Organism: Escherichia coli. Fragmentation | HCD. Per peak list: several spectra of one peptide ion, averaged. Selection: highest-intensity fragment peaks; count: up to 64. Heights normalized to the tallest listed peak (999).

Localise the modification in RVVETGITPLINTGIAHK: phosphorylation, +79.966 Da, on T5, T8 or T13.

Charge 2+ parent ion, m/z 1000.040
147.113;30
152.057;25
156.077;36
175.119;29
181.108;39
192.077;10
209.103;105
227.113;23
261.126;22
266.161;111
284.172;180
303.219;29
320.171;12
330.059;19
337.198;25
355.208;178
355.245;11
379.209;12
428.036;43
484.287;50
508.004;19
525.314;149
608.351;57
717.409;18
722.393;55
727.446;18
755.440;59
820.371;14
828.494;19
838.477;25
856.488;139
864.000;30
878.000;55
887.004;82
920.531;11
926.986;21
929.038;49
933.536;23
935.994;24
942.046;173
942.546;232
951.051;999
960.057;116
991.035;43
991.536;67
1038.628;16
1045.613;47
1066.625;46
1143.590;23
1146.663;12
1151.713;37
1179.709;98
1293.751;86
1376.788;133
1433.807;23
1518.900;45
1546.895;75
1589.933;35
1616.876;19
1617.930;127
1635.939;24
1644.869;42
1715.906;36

RVVETGITPLINT(+79.97)GIAHK, with T13 as the site. It is T13, and not T8, that fits b(8) at 856.488, b(11) at 1179.709 and b(12) at 1293.751. The ion evidence from b(8) at 856.488, b(11) at 1179.709 and b(12) at 1293.751 matches a modified T13 and not a modification on T5.

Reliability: very strong
Fragment ions: 147.113 y(1); 284.172 y(2); 355.208 y(3); 525.314 y(5); 820.371 y(7); 1143.590 y(10); 355.245 b(3); 484.287 b(4); 755.440 b(7); 856.488 b(8); 1066.625 b(10); 1179.709 b(11); 1293.751 b(12); 1644.869 b(15); 1715.906 b(16); 926.986 b(17)²⁺; 266.161 y(2)-H2O; 337.198 y(3)-H2O; 608.351 y(6)-H3PO4; 722.393 y(7)-H3PO4; 1045.613 y(10)-H3PO4; 1146.663 y(11)-H3PO4; 838.477 b(8)-H2O; 1376.788 b(13)-H3PO4; 1433.807 b(14)-H3PO4; 717.409 b(14)-H3PO4²⁺; 1546.895 b(15)-H3PO4; 1617.930 b(16)-H3PO4; 878.000 b(17)-H3PO4²⁺; 727.446 a(7); 828.494 a(8); 1038.628 a(10); 1151.713 a(11); 1616.876 a(15); 951.051 parent-H3PO4²⁺; 991.035 parent-H2O²⁺; 181.108 int(AH-CO); 209.103 int(AH); 379.209 int(GIAH); 991.536 parent-H2O²⁺ M+1